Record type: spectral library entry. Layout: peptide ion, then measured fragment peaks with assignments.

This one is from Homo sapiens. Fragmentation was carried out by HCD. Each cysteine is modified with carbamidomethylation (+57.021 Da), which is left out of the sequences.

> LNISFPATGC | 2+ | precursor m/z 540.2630
101.071[13%]
120.081[50%] Imm-F
133.043[15%] Imm-C(cam)
136.075[14%]
155.127[11%]
169.097[13%] int(PA)
179.048[76%] y1
182.128[15%]
183.113[24%] int(IS-H2O)
183.149[12%]
185.127[32%]
200.139[36%] a2
201.122[15%] int(IS)
202.082[12%]
215.138[14%]
226.164[25%]
227.174[12%]
228.134[70%] b2
236.070[55%] y2
270.144[21%] int(PAT)
297.156[18%] int(NIS-H2O)
315.166[33%] int(NIS)
330.180[15%]
337.117[37%] y3
386.201[12%]
397.278[16%]
410.239[17%] b4-H2O
411.222[14%] b4-NH3
439.217[12%]
440.260[11%]
444.221[22%]
487.195[21%] y5-H2O
505.207[100%] y5
512.305[37%]
523.302[19%]
531.812[77%]
625.390[37%]
671.356[18%]
738.470[11%]
853.502[57%]
Confidence: 0.95

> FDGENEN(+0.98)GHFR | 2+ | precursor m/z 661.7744
120.082[69%] Imm-F
136.076[26%]
141.103[25%]
169.098[31%]
173.129[45%]
175.120[38%] y1
183.114[13%]
201.125[14%]
216.099[12%]
217.098[30%]
235.109[13%] a2
263.103[27%] b2
287.136[18%]
320.125[12%] b3
322.189[20%] y2
332.163[12%]
386.204[11%]
390.211[41%]
442.211[15%]
459.250[16%] y3
469.242[25%]
470.234[11%]
487.250[12%]
505.237[18%]
516.270[100%] y4
551.285[12%]
568.312[24%]
569.307[11%]
619.283[28%]
620.274[14%]
631.298[67%] y5
669.359[13%]
742.327[11%] y6-H2O
760.342[23%] y6
766.351[36%]
874.384[38%] y7
929.415[31%]
1000.451[18%]
1060.457[21%] y9
1097.506[29%]
Confidence: 0.99

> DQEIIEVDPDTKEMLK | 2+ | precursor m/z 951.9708
101.071[5%] Imm-Q
110.071[4%]
120.081[4%]
129.102[13%] y1-H2O
133.060[10%]
136.075[4%]
137.116[4%]
147.112[9%] y1
197.127[4%]
215.138[3%] int(EI-CO)
226.081[5%] b2-H2O
227.065[10%] b2-NH3
243.132[12%] int(EI)
244.092[56%] b2
260.196[4%] y2
345.139[5%] a3
355.122[5%] b3-H2O
356.108[12%] b3-NH3
373.133[100%] b3
391.235[4%] y3
458.221[11%] a4
469.190[7%] b4-NH3
486.217[42%] b4
599.301[6%] b5
615.257[2%]
709.363[4%] y12++
728.342[6%] b6
749.422[10%] y6
815.390[9%]
943.483[4%] y8-H2O
944.467[4%] y8-NH3
961.499[47%] y8
963.491[5%]
1076.526[18%] y9
1175.592[12%] y10
1176.579[6%]
1286.606[6%]
1304.636[19%] y11
1417.723[18%] y12
1418.709[12%]
Confidence: 0.99